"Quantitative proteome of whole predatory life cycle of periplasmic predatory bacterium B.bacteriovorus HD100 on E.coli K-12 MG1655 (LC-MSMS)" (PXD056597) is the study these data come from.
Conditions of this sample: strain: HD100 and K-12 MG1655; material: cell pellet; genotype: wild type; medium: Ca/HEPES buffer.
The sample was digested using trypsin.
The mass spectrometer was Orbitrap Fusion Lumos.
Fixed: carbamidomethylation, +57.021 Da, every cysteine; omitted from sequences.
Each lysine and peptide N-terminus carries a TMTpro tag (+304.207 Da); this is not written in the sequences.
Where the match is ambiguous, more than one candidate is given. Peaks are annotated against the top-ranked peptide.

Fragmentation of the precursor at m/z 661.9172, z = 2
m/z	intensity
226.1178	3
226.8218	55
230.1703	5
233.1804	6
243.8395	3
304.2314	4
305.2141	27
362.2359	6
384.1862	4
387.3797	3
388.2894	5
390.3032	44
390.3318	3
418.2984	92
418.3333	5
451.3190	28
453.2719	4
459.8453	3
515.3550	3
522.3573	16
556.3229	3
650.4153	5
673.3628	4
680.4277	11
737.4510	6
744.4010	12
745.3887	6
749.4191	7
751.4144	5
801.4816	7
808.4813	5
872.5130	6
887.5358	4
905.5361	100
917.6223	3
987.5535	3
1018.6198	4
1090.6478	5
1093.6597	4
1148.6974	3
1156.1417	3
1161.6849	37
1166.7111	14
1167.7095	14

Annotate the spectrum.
[(305.21, "cleaved tag"), (384.19, "internal-PASQ"), (390.30, "a1"), (418.30, "b1"), (451.32, "y1"), (453.27, "y6^2"), (515.36, "b2"), (522.36, "y2"), (650.42, "y3"), (737.45, "y4"), (801.48, "b5"), (808.48, "y5"), (872.51, "b6"), (887.54, "y6-18"), (905.54, "y6")]

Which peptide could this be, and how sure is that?
1. LPASQAK [95%]

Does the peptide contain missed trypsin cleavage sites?
No site was missed.

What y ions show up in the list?
y1, y2, y3, y4, y5 and y6.

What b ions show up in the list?
b1, b2, b5 and b6.

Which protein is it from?
Pyridoxal phosphate biosynthetic protein (pdxA, Q3V7R5), residues 182 to 188.